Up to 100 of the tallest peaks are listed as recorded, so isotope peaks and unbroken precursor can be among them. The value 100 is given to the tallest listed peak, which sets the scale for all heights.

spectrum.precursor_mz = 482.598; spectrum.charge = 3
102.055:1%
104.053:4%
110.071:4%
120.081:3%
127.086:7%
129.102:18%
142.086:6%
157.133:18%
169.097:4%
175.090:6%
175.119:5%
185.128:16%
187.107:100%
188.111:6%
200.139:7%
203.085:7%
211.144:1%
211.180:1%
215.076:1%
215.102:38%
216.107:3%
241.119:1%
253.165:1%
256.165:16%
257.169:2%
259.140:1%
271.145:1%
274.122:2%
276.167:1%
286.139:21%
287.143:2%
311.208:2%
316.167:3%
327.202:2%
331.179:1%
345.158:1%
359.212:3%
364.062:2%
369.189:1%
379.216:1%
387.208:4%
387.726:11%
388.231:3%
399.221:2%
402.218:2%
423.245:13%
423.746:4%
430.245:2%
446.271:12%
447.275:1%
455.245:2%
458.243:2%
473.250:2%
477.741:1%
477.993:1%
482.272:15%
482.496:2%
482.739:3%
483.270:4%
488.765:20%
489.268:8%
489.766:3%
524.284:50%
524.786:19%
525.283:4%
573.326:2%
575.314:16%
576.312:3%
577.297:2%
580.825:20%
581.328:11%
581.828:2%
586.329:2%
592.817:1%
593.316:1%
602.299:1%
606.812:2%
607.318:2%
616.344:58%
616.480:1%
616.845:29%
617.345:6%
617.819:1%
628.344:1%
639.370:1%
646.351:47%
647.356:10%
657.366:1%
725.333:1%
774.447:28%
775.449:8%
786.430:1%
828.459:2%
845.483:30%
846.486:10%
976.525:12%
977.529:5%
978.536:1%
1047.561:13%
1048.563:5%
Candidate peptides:
  DVALAMAKAEGLTR, 99%
Mods: none | Chemical formula: C61H108N18O20S | Share of listed intensity explained: 87% | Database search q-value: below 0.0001 | Source protein: Ketol-acid reductoisomerase (NADP(+)) (ilvC, B2URB8) | Organism: Akkermansia muciniphila | Measured neutral mass: 1444.772 Da | Order not fixed by the main ion series: D1-V2, G11-L12
Fragment annotation: 175.119 (y(1)), 276.167 (y(2)), 446.271 (y(4)), 575.314 (y(5)), 646.351 (y(6)), 774.447 (y(7)), 387.726 (y(7)²⁺), 845.483 (y(8)), 423.245 (y(8)²⁺), 976.525 (y(9)), 488.765 (y(9)²⁺), 1047.561 (y(10)), 524.284 (y(10)²⁺), 580.825 (y(11)²⁺), 616.344 (y(12)²⁺), 215.102 (b(2)), 286.139 (b(3)), 399.221 (b(4)), 259.140 (y(2)-NH3), 628.344 (y(6)-H2O), 379.216 (y(7)-NH3²⁺), 828.459 (y(8)-NH3), 657.366 (y(13)-NH3²⁺), 577.297 (b(12)-NH3²⁺), 187.107 (a(2)), 157.133 (int AL-CO), 175.090 (int AM-CO), 185.128 (int AL), 200.139 (int AK), 203.085 (int AM), 256.165 (int ALA), 274.122 (int AMA), 316.167 (int LAM), 331.179 (int MAK), 387.208 (int ALAM), 402.218 (int AMAK), 102.055 (E immonium), 104.053 (M immonium), 188.111 (a(2) M+1), 216.107 (b(2) M+1), 257.169 (int ALA M+1), 287.143 (b(3) M+1), 388.231 (y(7)²⁺ M+1), 423.746 (y(8)²⁺ M+1), 447.275 (y(4) M+1), 489.268 (y(9)²⁺ M+1), 489.766 (y(9)²⁺ M+2), 524.786 (y(10)²⁺ M+1), 525.283 (y(10)²⁺ M+2), 576.312 (y(5) M+1), 581.328 (y(11)²⁺ M+1), 581.828 (y(11)²⁺ M+2), 616.845 (y(12)²⁺ M+1), 617.345 (y(12)²⁺ M+2), 647.356 (y(6) M+1), 775.449 (y(7) M+1), 846.486 (y(8) M+1), 977.529 (y(9) M+1), 978.536 (y(9) M+2), 1048.563 (y(10) M+1)

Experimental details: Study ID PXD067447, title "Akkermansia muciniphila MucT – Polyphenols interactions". Taxonomy: Akkermansia muciniphila ATCC BAA-835. Sample details: strain: MucT (ATCC BAA-835); material: cells; medium: basal medium; treatment: vehicle control; time: 21 h. Proteins were digested with trypsin. The instrument was Orbitrap Exploris 480, and the fragmentation method was HCD.